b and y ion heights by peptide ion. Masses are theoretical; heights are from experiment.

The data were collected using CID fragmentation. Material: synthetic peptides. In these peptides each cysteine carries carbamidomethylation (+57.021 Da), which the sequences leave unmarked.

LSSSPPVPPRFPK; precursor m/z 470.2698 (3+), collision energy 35
<peaks>
604.843 (int. 100) = y11^2
648.359 (int. 56) = y12^2
517.811 (int. 49) = y9^2
201.123 (int. 17) = b2
561.327 (int. 14) = y10^2
391.234 (int. 9) = y3
371.224 (int. 8) = y6^2
244.166 (int. 7) = y2
583.322 (int. 6) = b11^2
644.388 (int. 4) = y5
741.441 (int. 4) = y6
375.187 (int. 3) = b4
420.758 (int. 3) = y7^2
569.293 (int. 2) = b6
668.361 (int. 2) = b7
547.335 (int. 2) = y4
288.155 (int. 1) = b3
147.113 (int. 1) = y1
765.414 (int. 1) = b8
274.171 (int. 1) = y4^2
937.562 (int. 1) = y8
196.121 (int. 1) = y3^2
840.509 (int. 1) = y7
472.240 (int. 1) = b5
</peaks>

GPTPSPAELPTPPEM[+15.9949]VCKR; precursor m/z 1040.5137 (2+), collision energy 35
<peaks>
1230.597 (int. 100) = y10
912.953 (int. 98) = y16^2
1032.496 (int. 49) = y8
820.910 (int. 30) = y14^2
1343.681 (int. 29) = y11
850.430 (int. 28) = b9
963.477 (int. 24) = y17^2
737.346 (int. 16) = b8
1640.813 (int. 8) = y14
709.348 (int. 8) = y5
935.444 (int. 6) = y7
1371.679 (int. 5) = b14
838.391 (int. 5) = y6
947.483 (int. 5) = b10
1048.531 (int. 5) = b11
1133.544 (int. 4) = y9
1905.908 (int. 4) = b18
463.245 (int. 4) = y3
1472.724 (int. 4) = y12
353.182 (int. 4) = b4
567.276 (int. 4) = y9^2
864.426 (int. 3) = y15^2
1012.003 (int. 3) = y18^2
562.313 (int. 3) = y4
537.267 (int. 3) = b6
1824.898 (int. 2) = y16
440.214 (int. 2) = b5
608.304 (int. 2) = b7
672.344 (int. 2) = y11^2
1617.783 (int. 1) = b16
1145.584 (int. 1) = b12
953.458 (int. 1) = b18^2
615.802 (int. 1) = y10^2
1925.946 (int. 1) = y17
1518.714 (int. 1) = b15
1543.761 (int. 1) = y13
303.214 (int. 1) = y2
1727.845 (int. 1) = y15
1242.636 (int. 1) = b13
772.384 (int. 1) = y13^2
</peaks>

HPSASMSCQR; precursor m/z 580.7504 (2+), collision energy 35
<peaks>
926.382 (int. 100) = y8
512.221 (int. 100) = y9^2
235.119 (int. 68) = b2
550.240 (int. 22) = y4
1023.435 (int. 13) = y9
839.350 (int. 11) = y7
384.660 (int. 7) = y6^2
681.281 (int. 7) = y5
463.208 (int. 6) = y3
986.382 (int. 6) = b9
480.220 (int. 4) = b5
768.313 (int. 4) = y6
611.261 (int. 3) = b6
393.188 (int. 2) = b4
322.151 (int. 1) = b3
493.695 (int. 1) = b9^2
240.614 (int. 1) = b5^2
858.323 (int. 1) = b8
175.119 (int. 1) = y1
303.178 (int. 1) = y2
</peaks>

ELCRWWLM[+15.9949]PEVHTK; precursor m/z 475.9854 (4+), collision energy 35
<peaks>
485.755 (int. 100) = y8^2
500.259 (int. 70) = y11^3
578.795 (int. 52) = y9^2
710.383 (int. 43) = y6
385.219 (int. 30) = y3
429.213 (int. 29) = y7^2
553.603 (int. 23) = y12^3
403.165 (int. 20) = b3
355.695 (int. 18) = y6^2
386.199 (int. 16) = y9^3
671.834 (int. 11) = y10^2
324.172 (int. 11) = y8^3
448.225 (int. 8) = y10^3
591.297 (int. 3) = y13^3
373.176 (int. 3) = b5^2
484.288 (int. 3) = y4
242.648 (int. 2) = y4^2
466.216 (int. 2) = b6^2
243.134 (int. 2) = b2
857.419 (int. 1) = y7
585.610 (int. 1) = b13^3
286.478 (int. 1) = y7^3
613.330 (int. 1) = y5
522.758 (int. 1) = b7^2
551.927 (int. 1) = b12^3
248.160 (int. 1) = y2
745.345 (int. 1) = b5
559.266 (int. 1) = b4
147.113 (int. 1) = y1
237.466 (int. 1) = y6^3
280.136 (int. 1) = b4^2
709.323 (int. 1) = b10^2
193.113 (int. 1) = y3^2
162.101 (int. 1) = y4^3
205.115 (int. 1) = y5^3
1044.508 (int. 1) = b7
758.857 (int. 1) = b11^2
931.424 (int. 1) = b6
970.503 (int. 1) = y8
827.387 (int. 1) = b12^2
</peaks>

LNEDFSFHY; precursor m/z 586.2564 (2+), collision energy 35
<peaks>
944.378 (int. 100) = y7
553.241 (int. 88) = y4
815.336 (int. 58) = y6
700.309 (int. 55) = y5
495.719 (int. 39) = b8^2
990.432 (int. 37) = b8
228.134 (int. 36) = b2
472.204 (int. 24) = b4
357.177 (int. 23) = b3
529.714 (int. 22) = y8^2
619.272 (int. 19) = b5
1058.421 (int. 18) = y8
466.208 (int. 17) = y3
182.081 (int. 14) = y1
277.124 (int. 10) = y4^2
319.140 (int. 10) = y2
706.304 (int. 3) = b6
853.373 (int. 3) = b7
350.658 (int. 1) = y5^2
</peaks>

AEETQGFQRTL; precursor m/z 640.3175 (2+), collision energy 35
<peaks>
574.770 (int. 100) = b10^2
721.399 (int. 27) = y6
517.309 (int. 21) = y4
389.251 (int. 21) = y3
1047.485 (int. 12) = b9
540.278 (int. 11) = y9^2
891.384 (int. 10) = b8
524.246 (int. 9) = b9^2
849.458 (int. 8) = y7
559.236 (int. 8) = b5
950.505 (int. 7) = y8
664.378 (int. 6) = y5
763.326 (int. 6) = b7
431.177 (int. 5) = b4
233.150 (int. 4) = y2
1079.548 (int. 4) = y9
201.087 (int. 4) = b2
616.257 (int. 3) = b6
330.130 (int. 3) = b3
425.233 (int. 3) = y7^2
1148.533 (int. 2) = b10
475.756 (int. 1) = y8^2
361.203 (int. 1) = y6^2
</peaks>

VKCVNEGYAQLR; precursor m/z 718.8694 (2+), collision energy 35
<peaks>
1209.568 (int. 100) = y10
950.440 (int. 83) = b8
950.469 (int. 83) = y8
707.383 (int. 71) = y6
1049.537 (int. 49) = y9
669.335 (int. 47) = y11^2
487.270 (int. 42) = b4
487.299 (int. 42) = y4
836.426 (int. 31) = y7
416.262 (int. 23) = y3
388.201 (int. 20) = b3
650.362 (int. 14) = y5
601.313 (int. 10) = b5
228.171 (int. 10) = b2
730.355 (int. 10) = b6
605.288 (int. 8) = y10^2
288.203 (int. 8) = y2
1262.620 (int. 7) = b11
1149.536 (int. 7) = b10
631.814 (int. 6) = b11^2
1021.477 (int. 6) = b9
511.242 (int. 3) = b9^2
475.724 (int. 3) = b8^2
525.272 (int. 3) = y9^2
354.195 (int. 2) = y6^2
787.377 (int. 2) = b7
394.192 (int. 2) = b7^2
575.271 (int. 1) = b10^2
365.681 (int. 1) = b6^2
</peaks>

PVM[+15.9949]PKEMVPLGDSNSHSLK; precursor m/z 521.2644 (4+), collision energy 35
<peaks>
577.794 (int. 100) = y11^2
385.532 (int. 51) = y11^3
505.249 (int. 43) = y14^3
629.310 (int. 42) = y17^3
464.735 (int. 37) = b8^2
627.328 (int. 28) = y12^2
579.276 (int. 25) = b16^3
655.828 (int. 25) = b12^2
386.701 (int. 24) = y7^2
472.725 (int. 24) = y9^2
569.312 (int. 22) = b5
569.804 (int. 22) = b10^2
662.333 (int. 19) = y18^3
928.463 (int. 17) = b8
344.164 (int. 16) = b3
580.298 (int. 15) = y16^3
608.287 (int. 13) = b17^3
484.288 (int. 10) = y4
699.344 (int. 9) = b13^2
415.201 (int. 8) = b7^2
571.320 (int. 8) = y5
944.443 (int. 8) = y9
529.267 (int. 8) = y10^2
347.229 (int. 8) = y3
685.363 (int. 7) = y6
444.215 (int. 7) = y8^2
418.554 (int. 7) = y12^3
598.314 (int. 7) = b11^2
197.128 (int. 6) = b2
698.354 (int. 6) = b6
343.185 (int. 5) = y6^2
772.395 (int. 5) = y7
462.234 (int. 4) = y13^3
260.197 (int. 4) = y2
829.395 (int. 4) = b7
757.369 (int. 4) = y14^2
756.365 (int. 3) = b14^2
692.848 (int. 3) = y13^2
887.422 (int. 3) = y8
285.159 (int. 2) = b5^2
296.479 (int. 2) = y8^3
868.411 (int. 2) = b16^2
258.136 (int. 2) = y7^3
229.126 (int. 2) = y6^3
353.181 (int. 2) = y10^3
191.111 (int. 2) = y5^3
821.417 (int. 2) = y15^2
869.943 (int. 2) = y16^2
286.164 (int. 1) = y5^2
441.217 (int. 1) = b4
162.101 (int. 1) = y4^3
943.461 (int. 1) = y17^2
911.927 (int. 1) = b17^2
1057.527 (int. 1) = y10
1154.580 (int. 1) = y11
1138.600 (int. 1) = b10
147.113 (int. 1) = y1
174.118 (int. 1) = y3^2
968.469 (int. 1) = b18^2
</peaks>

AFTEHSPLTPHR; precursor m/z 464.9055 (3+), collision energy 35
<peaks>
587.802 (int. 100) = y10^2
409.231 (int. 53) = y3
673.294 (int. 31) = b6
510.278 (int. 30) = y4
337.151 (int. 29) = b6^2
492.743 (int. 22) = b9^2
205.119 (int. 13) = y3^2
449.203 (int. 10) = b4
219.113 (int. 9) = b2
661.336 (int. 9) = y11^2
360.711 (int. 8) = y6^2
586.262 (int. 7) = b5
255.643 (int. 6) = y4^2
883.431 (int. 6) = b8
404.227 (int. 5) = y7^2
312.178 (int. 4) = y2
312.185 (int. 4) = y5^2
537.278 (int. 4) = y9^2
175.119 (int. 4) = y1
720.415 (int. 3) = y6
984.479 (int. 3) = b9
156.593 (int. 2) = y2^2
770.347 (int. 2) = b7
320.160 (int. 2) = b3
807.447 (int. 1) = y7
541.269 (int. 1) = b10^2
944.506 (int. 1) = y8
</peaks>

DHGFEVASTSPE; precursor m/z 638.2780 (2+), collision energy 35
<peaks>
1031.443 (int. 100) = b10
245.113 (int. 74) = y2
756.331 (int. 23) = b7
685.294 (int. 17) = b6
944.411 (int. 17) = b9
520.225 (int. 15) = y5
332.145 (int. 15) = y3
591.262 (int. 14) = y6
843.363 (int. 8) = b8
564.751 (int. 4) = b11^2
586.226 (int. 4) = b5
690.330 (int. 3) = y7
433.193 (int. 3) = y4
580.765 (int. 3) = y11^2
516.225 (int. 1) = b10^2
819.373 (int. 1) = y8
457.183 (int. 1) = b4
1128.496 (int. 1) = b11
253.093 (int. 1) = b2
422.185 (int. 1) = b8^2
1023.463 (int. 1) = y10
310.115 (int. 1) = b3
966.441 (int. 1) = y9
</peaks>